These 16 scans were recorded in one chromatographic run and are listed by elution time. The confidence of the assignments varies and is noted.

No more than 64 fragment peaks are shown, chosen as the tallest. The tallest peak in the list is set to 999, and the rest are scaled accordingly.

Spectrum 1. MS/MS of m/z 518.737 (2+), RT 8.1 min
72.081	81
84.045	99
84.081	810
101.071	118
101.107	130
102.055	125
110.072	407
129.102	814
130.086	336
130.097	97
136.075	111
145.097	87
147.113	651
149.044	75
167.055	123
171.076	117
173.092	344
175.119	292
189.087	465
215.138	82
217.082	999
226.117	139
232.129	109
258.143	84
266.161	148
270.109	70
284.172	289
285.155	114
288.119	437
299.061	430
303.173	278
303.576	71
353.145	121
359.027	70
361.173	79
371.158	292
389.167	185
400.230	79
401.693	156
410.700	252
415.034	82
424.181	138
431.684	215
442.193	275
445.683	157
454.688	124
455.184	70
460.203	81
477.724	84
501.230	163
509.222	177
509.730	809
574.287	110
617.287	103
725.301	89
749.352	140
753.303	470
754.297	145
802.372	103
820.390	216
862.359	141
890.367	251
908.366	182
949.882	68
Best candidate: SEATAAAEHK + a sodium ion in place of a proton (+21.982 Da) (site open)
Conf.: 0.90
Lower-ranked matches: nothing close
Peaks accounted for:
147.113	y1 +K
284.172	y2 +H
749.352	y7
820.390	y8 +A
410.700	y8(2+)
217.082	b2 +SE
288.119	b3 +A
389.167	b4 +T
460.203	b5 +A
753.303	b8 +AAE(na)
890.367	b9 +H
445.683	b9(2+)
129.102	y1-18
130.086	y1-17
266.161	y2-18
401.693	y8-18(2+)
270.109	b3-18
371.158	b4-18
442.193	b5-18
189.087	a2
361.173	a4
509.730	precursor-18(2+)
145.097	internal-AT-28
173.092	internal-AT
84.045	imm. E-18
84.081	imm. K-17
101.107	imm. K
102.055	imm. E
110.072	imm. H

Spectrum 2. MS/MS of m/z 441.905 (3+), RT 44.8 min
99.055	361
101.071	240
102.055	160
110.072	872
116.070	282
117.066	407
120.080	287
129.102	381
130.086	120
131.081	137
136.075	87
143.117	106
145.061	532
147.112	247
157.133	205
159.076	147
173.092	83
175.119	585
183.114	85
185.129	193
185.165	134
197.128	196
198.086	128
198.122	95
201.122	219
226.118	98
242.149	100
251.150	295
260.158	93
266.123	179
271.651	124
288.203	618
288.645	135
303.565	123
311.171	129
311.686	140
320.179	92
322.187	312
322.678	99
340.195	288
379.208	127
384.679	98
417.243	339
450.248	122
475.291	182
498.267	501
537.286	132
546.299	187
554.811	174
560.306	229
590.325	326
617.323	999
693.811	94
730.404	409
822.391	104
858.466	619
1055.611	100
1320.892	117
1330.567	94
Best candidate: GSALHQLGE(me)ELR
Conf.: 0.85
Lower-ranked matches: nothing close
Peaks accounted for:
175.119	y1 +R
288.203	y2 +L
417.243	y3 +E
560.306	y4 +E(me)
617.323	y5 +G
730.404	y6 +L
858.466	y7 +Q
498.267	y8(2+) +H
554.811	y9(2+) +L
590.325	y10(2+) +A
145.061	b2 +GS
271.651	y4-18(2+)
546.299	y9-17(2+)
198.086	b3-18
311.171	b4-18
288.645	b6-18(2+)
117.066	a2
131.081	internal-SA-28
157.133	internal-AL-28
159.076	internal-SA
185.129	internal-AL
242.149	internal-QL
251.150	internal-LH
266.123	internal-HQ
322.187	internal-ALH
379.208	internal-LHQ
450.248	internal-ALHQ
101.071	imm. Q
102.055	imm. E
110.072	imm. H

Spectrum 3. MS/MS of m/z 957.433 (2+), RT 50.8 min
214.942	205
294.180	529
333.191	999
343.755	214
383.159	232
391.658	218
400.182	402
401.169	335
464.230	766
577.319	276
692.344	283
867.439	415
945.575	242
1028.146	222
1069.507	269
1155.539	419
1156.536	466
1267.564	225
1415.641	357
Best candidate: VNGEVMQSSN(deam)TNQMVFK
Conf.: 0.80
Lower-ranked matches: VNGEVMQSSNTN(deam)QMVFK (prob. 0.05)
The doubt is over which residue is modified.
Peaks accounted for, assuming the first:
294.180	y2 +FK
867.439	y7
1069.507	y9 +SN(deam)
1156.536	y10 +S
1415.641	y12 +MQ
400.182	b4
1267.564	y11-17
383.159	b4-17

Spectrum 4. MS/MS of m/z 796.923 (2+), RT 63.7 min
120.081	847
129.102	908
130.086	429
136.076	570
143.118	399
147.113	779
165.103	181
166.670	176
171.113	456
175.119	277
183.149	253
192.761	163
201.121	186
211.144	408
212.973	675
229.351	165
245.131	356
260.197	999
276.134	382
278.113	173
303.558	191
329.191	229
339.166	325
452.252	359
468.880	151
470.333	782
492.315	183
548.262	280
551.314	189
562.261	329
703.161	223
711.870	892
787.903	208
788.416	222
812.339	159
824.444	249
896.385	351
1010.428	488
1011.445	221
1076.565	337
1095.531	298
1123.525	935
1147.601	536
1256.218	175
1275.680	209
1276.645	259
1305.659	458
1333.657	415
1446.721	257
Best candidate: AVFQANQDNLPILK, carrying a sodium ion in place of a proton (+21.982 Da) at an undetermined site
Conf.: 0.90
Lower-ranked matches: nothing close
Peaks accounted for:
147.113	y1 +K
260.197	y2 +L
470.333	y4 +PI
1076.565	y9
1147.601	y10 +A
1275.680	y11 +Q
711.870	y12(2+) +F
171.113	b2 +AV
896.385	b8
1010.428	b9 +N
1123.525	b10 +L
1333.657	b12 +PI
1446.721	b13 +L
129.102	y1-18
130.086	y1-17
143.118	a2
1305.659	a12
788.416	precursor-17(2+)
183.149	internal-LP-28
211.144	internal-LP
276.134	internal-FQ
120.081	imm. F

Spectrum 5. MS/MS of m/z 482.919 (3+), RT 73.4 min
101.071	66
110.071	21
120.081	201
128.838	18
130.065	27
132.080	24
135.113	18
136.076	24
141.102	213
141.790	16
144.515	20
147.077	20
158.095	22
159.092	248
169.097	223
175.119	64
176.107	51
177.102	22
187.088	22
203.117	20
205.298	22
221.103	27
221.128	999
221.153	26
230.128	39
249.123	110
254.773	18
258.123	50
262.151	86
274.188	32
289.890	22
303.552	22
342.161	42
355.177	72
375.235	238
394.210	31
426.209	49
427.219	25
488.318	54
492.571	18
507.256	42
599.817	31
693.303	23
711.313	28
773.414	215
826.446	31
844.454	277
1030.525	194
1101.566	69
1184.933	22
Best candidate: TFPAWADT(-h2o)SILSR
Conf.: 0.50
Lower-ranked matches: TFPAWADTS(-h2o)ILSR (prob. 0.20); TFPAWAD(-h2o)TSILSR (prob. 0.20)
The doubt is over which residue is modified.
Peaks accounted for, assuming the first:
175.119	y1 +R
262.151	y2 +S
375.235	y3 +L
488.318	y4 +I
773.414	y7 +DT(-h2o)S
844.454	y8 +A
1030.525	y9 +W
1101.566	y10 +A
599.817	y11(2+) +P
249.123	b2 +TF
158.095	y1-17
826.446	y8-18
507.256	y9-17(2+)
221.128	a2
141.102	internal-PA-28
169.097	internal-PA
230.128	internal-AW-28
258.123	internal-AW
355.177	internal-PAW
120.081	imm. F
159.092	imm. W

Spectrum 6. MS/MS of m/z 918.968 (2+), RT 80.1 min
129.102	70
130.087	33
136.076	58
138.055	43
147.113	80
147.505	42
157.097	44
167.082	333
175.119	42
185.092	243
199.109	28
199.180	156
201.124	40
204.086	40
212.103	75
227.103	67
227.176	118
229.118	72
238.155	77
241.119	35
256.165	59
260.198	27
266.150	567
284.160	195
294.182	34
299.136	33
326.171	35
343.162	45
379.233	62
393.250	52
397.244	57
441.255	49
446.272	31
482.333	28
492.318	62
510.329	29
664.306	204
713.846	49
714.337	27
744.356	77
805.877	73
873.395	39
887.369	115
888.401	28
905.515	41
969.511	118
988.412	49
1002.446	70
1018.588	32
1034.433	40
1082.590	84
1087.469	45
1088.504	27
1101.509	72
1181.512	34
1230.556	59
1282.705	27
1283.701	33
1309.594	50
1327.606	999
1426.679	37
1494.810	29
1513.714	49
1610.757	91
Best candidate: not identified

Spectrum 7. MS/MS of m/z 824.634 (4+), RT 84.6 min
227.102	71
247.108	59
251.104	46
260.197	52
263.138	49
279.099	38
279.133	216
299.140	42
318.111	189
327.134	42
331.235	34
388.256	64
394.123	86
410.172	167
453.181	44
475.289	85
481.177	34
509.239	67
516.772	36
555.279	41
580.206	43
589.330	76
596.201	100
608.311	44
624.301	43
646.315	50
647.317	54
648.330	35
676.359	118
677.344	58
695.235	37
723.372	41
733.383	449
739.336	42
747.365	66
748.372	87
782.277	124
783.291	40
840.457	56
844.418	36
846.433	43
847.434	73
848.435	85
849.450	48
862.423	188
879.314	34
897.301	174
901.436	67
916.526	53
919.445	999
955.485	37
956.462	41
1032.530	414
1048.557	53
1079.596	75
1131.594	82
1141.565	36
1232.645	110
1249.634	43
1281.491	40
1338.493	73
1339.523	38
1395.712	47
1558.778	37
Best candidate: AMDYDWDPEGTGLSVVYYTVLGEGSNSGAIK as its M+1 isotope
Conf.: 0.99
Lower-ranked matches: nothing close
Peaks accounted for:
260.197	y2 +IK
331.235	y3 +A
388.256	y4 +G
475.289	y5 +S
589.330	y6 +N
676.359	y7 +S
733.383	y8 +G
862.423	y9 +E
919.445	y10 +G
1032.530	y11 +L
516.772	y11(2+)
1131.594	y12 +V
1232.645	y13 +T
1395.712	y14 +Y
1558.778	y15 +Y
318.111	b3 +AMD
481.177	b4 +Y
596.201	b5 +D
782.277	b6 +W
897.301	b7 +D
1281.491	b11
1338.493	b12 +G
844.418	y9-18
901.436	y10-18
608.311	y13-17(2+)
453.181	a4
227.102	internal-PE
251.104	internal-DY-28
263.138	internal-VY
279.099	internal-DY
299.140	internal-YY-28
327.134	internal-YY
394.123	internal-DYD
555.279	internal-PEGTGL
580.206	internal-DYDW

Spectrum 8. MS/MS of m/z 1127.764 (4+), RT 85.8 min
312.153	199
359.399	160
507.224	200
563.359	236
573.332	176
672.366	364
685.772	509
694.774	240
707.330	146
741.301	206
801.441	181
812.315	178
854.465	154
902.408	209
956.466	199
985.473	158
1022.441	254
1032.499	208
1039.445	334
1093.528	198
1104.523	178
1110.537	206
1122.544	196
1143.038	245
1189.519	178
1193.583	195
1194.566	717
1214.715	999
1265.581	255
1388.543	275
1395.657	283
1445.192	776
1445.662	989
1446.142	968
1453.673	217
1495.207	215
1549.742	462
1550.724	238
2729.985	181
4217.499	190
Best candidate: YM(ox)ADMIAGNGYTTIVPDFFVGQ(deam)EPWHPSGDWSTFPEWLK as its M+1 isotope
Conf.: 0.40
Lower-ranked matches: YM(ox)ADMIAGN(deam)GYTTIVPDFFVGQEPWHPSGDWSTFPEWLK as its M+1 isotope (prob. 0.15)
Peaks accounted for, assuming the first:
672.366	y5
1193.583	y9
1549.742	y13
985.473	y16(2+) +PWH
1143.038	y19(2+) +GQ(deam)E
1445.662	y24(2+)
1495.207	y25(2+) +V
741.301	b6
801.441	y6-18
1388.543	b13-17
507.224	internal-PDFF

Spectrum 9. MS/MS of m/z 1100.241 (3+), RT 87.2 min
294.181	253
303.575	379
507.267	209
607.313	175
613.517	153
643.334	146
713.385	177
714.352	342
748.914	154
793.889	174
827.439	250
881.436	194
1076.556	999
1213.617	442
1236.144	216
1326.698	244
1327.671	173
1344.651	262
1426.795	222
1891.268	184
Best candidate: AFLTGSHISLADLVAITELMHPVGAGC(pam)QVFK as its M+2 isotope
Conf.: 0.90
Lower-ranked matches: nothing close
Peaks accounted for:
294.181	y2 +FK
1076.556	y10
1344.651	y12 +MH
793.889	y14(2+) +EL
714.352	b7
827.439	b8 +I
1213.617	b12
607.313	b12(2+)
1326.698	b13 +L
713.385	b14(2+) +V
748.914	b15(2+) +A

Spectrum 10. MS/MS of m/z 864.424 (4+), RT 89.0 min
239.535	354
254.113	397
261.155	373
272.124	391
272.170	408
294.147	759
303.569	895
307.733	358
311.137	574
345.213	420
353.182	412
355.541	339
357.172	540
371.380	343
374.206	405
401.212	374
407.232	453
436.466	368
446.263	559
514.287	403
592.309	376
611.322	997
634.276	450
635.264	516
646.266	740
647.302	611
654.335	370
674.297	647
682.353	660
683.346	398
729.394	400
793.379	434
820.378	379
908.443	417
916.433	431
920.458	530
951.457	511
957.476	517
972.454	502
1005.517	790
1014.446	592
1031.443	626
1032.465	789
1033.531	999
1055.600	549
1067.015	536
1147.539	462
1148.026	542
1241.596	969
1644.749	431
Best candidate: LENIWDEMPLYFAPSSLFDLNFQAGFLM(ox)K as its M+2 isotope
Conf.: 0.85
Lower-ranked matches: LENIWDEMPLYFAPSSLFDLN(deam)FQAGFLM(ox)K as its M+1 isotope (prob. 0.05)
Deamidation and a 13C precursor both add about 1 Da.
Peaks accounted for, assuming the first:
294.147	y2 +M(ox)K
407.232	y3 +L
611.322	y5 +GF
682.353	y6 +A
957.476	y8 +FQ
951.457	y17(2+)
357.172	b3 +LEN
1031.443	b8
1241.596	b10 +PL
793.379	y7-17
254.113	internal-PSS-18
272.124	internal-PSS
374.206	internal-PLY
592.309	internal-PLYFA
647.302	internal-PSSLFD

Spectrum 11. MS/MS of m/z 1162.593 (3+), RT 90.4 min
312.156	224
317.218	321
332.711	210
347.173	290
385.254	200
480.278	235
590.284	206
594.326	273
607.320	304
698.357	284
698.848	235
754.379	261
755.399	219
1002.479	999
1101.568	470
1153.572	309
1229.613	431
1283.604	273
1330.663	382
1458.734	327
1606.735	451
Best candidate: QFAFLFGVDEQLLSALVM(ox)GATGAVGSTYNYLGK as its M+2 isotope
Conf.: 0.85
Lower-ranked matches: nothing close
Peaks accounted for:
317.218	y3 +LGK
480.278	y4 +Y
594.326	y5 +N
1002.479	y9
1101.568	y10 +V
1229.613	y12 +GA
1330.663	y13 +T
1458.734	y15 +GA
347.173	b3 +QFA
607.320	b5 +FL
754.379	b6 +F

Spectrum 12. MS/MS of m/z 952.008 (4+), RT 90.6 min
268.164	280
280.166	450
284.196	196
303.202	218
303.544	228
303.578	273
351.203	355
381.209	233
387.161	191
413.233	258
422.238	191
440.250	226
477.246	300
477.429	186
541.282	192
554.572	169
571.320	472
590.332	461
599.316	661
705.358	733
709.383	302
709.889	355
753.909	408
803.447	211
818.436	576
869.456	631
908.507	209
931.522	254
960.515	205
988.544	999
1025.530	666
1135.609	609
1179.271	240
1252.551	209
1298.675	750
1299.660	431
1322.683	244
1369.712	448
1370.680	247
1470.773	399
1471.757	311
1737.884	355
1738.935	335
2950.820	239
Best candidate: VLAEWPDTLPLSLALGTVGMPGLTAYFGLLDIC(pam)GVK as its M+3 isotope
Conf.: 0.90
Lower-ranked matches: nothing close
Peaks accounted for:
303.202	y3 +GVK
477.246	y4 +C(pam)
590.332	y5 +I
705.358	y6 +D
818.436	y7 +L
931.522	y8 +L
988.544	y9 +G
1135.609	y10 +F
1298.675	y11 +Y
1369.712	y12 +A
1470.773	y13 +T
869.456	y16(2+) +PGL
284.196	b3 +VLA
413.233	b4 +E
599.316	b5 +W
1025.530	b9
1322.683	b12 +PLS
571.320	a5
268.164	internal-PGL
387.161	internal-AEW
440.250	internal-PGLTA

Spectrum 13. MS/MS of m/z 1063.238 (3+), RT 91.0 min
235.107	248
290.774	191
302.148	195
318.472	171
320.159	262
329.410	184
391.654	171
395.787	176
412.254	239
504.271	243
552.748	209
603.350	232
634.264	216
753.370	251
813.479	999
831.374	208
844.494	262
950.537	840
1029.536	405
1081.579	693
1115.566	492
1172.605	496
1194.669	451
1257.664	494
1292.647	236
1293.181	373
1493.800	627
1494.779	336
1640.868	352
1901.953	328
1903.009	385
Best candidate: unassigned

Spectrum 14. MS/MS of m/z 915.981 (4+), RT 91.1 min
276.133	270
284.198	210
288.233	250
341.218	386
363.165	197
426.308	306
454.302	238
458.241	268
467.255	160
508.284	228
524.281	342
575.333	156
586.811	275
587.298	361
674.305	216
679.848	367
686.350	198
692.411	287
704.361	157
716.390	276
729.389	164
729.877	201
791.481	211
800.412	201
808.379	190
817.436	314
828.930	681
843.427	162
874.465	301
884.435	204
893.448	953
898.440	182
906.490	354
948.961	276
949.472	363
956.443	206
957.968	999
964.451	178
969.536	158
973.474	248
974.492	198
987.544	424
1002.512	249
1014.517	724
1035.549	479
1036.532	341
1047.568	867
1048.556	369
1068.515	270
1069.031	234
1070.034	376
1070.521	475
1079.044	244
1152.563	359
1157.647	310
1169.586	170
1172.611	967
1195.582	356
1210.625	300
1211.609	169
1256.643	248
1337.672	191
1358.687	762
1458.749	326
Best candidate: GLLGIYQELLGLSFQ(deam)LEEGAAVWHEDVALYAVR
Conf.: 0.70
Lower-ranked matches: GLLGIYQELLGLSFQLEEGAAVWHEDVALYAVR as its M+1 isotope (prob. 0.25)
Deamidation and a 13C precursor both add about 1 Da.
Peaks accounted for, assuming the first:
508.284	y4
692.411	y6 +AL
791.481	y7 +V
906.490	y8 +D
1035.549	y9 +E
1172.611	y10 +H
586.811	y10(2+)
1358.687	y11 +W
679.848	y11(2+)
729.389	y12(2+) +V
800.412	y14(2+) +AA
828.930	y15(2+) +G
893.448	y16(2+) +E
957.968	y17(2+) +E
1014.517	y18(2+) +L
1079.044	y19(2+) +Q(deam)
1152.563	y20(2+) +F
1337.672	y24(2+)
1458.749	y26(2+) +EL
284.198	b3 +GLL
341.218	b4 +G
454.302	b5 +I
874.465	b8 +YQE
987.544	b9 +L
1157.647	b11 +LG
884.435	y16-18(2+)
948.961	y17-18(2+)
949.472	y17-17(2+)
1070.034	y19-18(2+)
1070.521	y19-17(2+)
969.536	b9-18
426.308	a5

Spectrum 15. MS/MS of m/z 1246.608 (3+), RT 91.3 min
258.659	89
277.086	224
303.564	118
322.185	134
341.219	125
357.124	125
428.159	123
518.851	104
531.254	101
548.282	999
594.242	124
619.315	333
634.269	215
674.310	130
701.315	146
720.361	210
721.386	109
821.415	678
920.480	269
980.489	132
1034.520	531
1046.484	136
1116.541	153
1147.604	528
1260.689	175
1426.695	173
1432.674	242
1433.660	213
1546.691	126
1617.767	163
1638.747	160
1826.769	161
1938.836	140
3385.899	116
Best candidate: ENMAYTVEC(pam)LRDDVDILM(ox)EFLLNVTTAPEFR as its M+3 isotope
Conf.: 0.90
Lower-ranked matches: nothing close
Peaks accounted for:
322.185	y2 +FR
548.282	y4 +PE
619.315	y5 +A
720.361	y6 +T
821.415	y7 +T
920.480	y8 +V
1034.520	y9 +N
1147.604	y10 +L
1260.689	y11 +L
1938.836	b16
531.254	y4-17
357.124	b3-18
428.159	b4-18
277.086	internal-M(ox)E
341.219	internal-LLN

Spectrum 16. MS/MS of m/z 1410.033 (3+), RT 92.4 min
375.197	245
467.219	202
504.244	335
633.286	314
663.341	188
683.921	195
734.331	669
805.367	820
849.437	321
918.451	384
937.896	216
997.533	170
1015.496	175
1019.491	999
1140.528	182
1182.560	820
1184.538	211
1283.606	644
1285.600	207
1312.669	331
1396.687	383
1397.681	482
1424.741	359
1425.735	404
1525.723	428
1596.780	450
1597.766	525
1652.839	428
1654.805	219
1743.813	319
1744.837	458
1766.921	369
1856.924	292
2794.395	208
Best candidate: HTDLPVSVFESVIDIIN(deam)GEATMLFAELTYTLATEEAER as its M+2 isotope
Conf.: 0.80
Lower-ranked matches: HTDLPVSVFESVIDIINGEATMLFAELTYTLATEEAER as its M+3 isotope (prob. 0.10)
Deamidation and a 13C precursor both add about 1 Da.
Peaks accounted for, assuming the first:
375.197	y3 +AER
504.244	y4 +E
633.286	y5 +E
734.331	y6 +T
805.367	y7 +A
918.451	y8 +L
1019.491	y9 +T
1182.560	y10 +Y
1283.606	y11 +T
1396.687	y12 +L
1525.723	y13 +E
1596.780	y14 +A
1743.813	y15 +F
1856.924	y16 +L
467.219	b4
663.341	b6 +PV
849.437	b8 +SV
1424.741	b13
1652.839	b15 +DI
1654.805	b30(2+)
1397.681	y12 13C
1425.735	b13 13C

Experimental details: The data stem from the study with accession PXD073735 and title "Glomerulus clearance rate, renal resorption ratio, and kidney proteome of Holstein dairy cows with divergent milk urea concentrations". Species of origin: Bos taurus. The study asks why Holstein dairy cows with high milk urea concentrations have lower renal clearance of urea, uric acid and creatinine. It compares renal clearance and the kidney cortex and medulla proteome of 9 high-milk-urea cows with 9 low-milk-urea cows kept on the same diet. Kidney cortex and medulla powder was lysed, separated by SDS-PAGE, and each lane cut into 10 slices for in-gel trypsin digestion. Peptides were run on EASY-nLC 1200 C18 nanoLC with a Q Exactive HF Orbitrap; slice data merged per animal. Sample details: strain: German Holstein; material: kidney cortex and medulla; medium: total mixed ration, 15% crude protein. Peptides were produced with trypsin as the protease. Tandem mass spectra were obtained on Q Exactive HF.